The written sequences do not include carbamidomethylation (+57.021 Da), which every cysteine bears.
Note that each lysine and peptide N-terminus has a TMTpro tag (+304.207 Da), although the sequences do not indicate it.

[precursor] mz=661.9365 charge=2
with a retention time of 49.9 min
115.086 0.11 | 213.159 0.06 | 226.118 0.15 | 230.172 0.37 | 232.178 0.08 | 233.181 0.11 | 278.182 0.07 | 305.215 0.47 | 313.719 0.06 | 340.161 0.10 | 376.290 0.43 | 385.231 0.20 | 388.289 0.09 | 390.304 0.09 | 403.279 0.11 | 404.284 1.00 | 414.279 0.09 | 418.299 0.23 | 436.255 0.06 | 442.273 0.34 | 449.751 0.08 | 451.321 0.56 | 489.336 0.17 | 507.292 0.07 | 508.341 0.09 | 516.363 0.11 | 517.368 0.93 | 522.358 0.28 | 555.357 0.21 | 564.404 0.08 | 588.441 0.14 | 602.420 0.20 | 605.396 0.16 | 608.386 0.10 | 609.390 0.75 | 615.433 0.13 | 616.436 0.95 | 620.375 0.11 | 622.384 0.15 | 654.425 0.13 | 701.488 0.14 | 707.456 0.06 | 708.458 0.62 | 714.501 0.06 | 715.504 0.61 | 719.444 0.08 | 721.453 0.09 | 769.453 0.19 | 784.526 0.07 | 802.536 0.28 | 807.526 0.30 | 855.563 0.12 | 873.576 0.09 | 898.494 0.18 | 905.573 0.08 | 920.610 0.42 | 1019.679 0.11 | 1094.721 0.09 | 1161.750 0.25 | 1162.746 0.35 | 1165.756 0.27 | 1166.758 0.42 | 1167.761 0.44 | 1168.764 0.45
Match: LALVNGK
Probability correct: 90%
Lower-ranked matches: none found
Formula: C48[13C]14H109N11[15N]4O15
Share of listed intensity explained: 15%
Source protein: Enhancer of mRNA-decapping protein 4 (EDC4, Q6P2E9)
Neutral mass: 1321.858 Da
Stretches of unproven order: none
Ion assignments:
305.215 → cleaved tag
390.304 → a1
418.299 → b1
451.321 → y1
489.336 → b2
508.341 → y2
602.420 → b3
622.384 → y3
701.488 → b4
721.453 → y4
905.573 → y6
Another precursor seems to contribute: VLVVSAK [z=2] - b2 517.368, y2 522.358, y3 609.390, b3 616.436, y4 708.458, b4 715.504, b5 802.536, y5 807.526, b6 873.576, y6 920.610

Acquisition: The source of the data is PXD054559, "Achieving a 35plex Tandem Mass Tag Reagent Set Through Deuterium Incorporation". The sample was obtained from Homo sapiens. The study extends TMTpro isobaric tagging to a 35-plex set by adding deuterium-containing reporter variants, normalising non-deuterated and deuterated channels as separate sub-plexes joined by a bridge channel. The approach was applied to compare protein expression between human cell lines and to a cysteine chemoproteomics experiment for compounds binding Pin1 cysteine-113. Experimental condition: material: cells. The enzyme used for digestion was trypsin. For these spectra the fragmentation method was HCD.